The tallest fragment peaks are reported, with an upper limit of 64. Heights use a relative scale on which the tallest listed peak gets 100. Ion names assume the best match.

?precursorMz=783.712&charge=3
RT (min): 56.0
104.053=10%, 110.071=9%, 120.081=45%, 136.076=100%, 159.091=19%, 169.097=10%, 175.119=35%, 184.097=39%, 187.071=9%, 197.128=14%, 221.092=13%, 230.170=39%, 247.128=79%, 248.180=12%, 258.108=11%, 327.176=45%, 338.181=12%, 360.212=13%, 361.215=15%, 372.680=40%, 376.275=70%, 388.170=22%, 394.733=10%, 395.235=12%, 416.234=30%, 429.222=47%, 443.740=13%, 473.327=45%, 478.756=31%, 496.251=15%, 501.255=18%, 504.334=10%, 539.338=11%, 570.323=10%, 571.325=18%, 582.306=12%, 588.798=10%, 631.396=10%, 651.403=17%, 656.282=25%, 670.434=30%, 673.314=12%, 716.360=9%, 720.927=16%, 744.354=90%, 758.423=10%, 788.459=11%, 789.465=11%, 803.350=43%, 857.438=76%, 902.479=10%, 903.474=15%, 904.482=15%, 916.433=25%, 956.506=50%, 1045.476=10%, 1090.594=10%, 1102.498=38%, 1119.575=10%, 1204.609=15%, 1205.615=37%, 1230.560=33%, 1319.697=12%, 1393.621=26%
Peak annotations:
imm F: 120.081
imm Y: 136.076
y(1): 175.119
internal GE: 187.071
internal YG: 221.092
cleaved tag: 230.170
internal AGE: 258.108
y(2): 338.181
b(2): 416.234
y(4): 496.251
y(5): 656.282
b(4): 673.314
a(5): 716.360
b(5): 744.354
y(6): 803.350
b(6): 857.438
y(7): 916.433
b(7): 956.506
y(8): 1045.476
y(9): 1102.498
b(8): 1119.575
y(11): 1230.560
y(12): 1393.621
Candidate: [TMT6plex]-ADPC[Carbamidomethyl]ALVYGAGELFC[Carbamidomethyl]SAYR (very high)
Modified residues: a TMT 6/10/11-plex tag on the N-terminus, carbamidomethylation on C4 and carbamidomethylation on C15; Molecular formula: C101[13C]4H158N25[15N]O31S2; Calculated monoisotopic mass: 2348.1132 Da; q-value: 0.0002; Neutral mass: 2348.114 Da

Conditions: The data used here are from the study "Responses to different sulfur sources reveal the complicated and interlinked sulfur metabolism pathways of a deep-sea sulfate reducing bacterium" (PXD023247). The sample analysed here came from Oceanidesulfovibrio marinus. Sample details: run type: fraction series; strain: CS1; material: cells. Cleavage enzyme: trypsin. Instrument = Q Exactive Plus; fragmentation = HCD.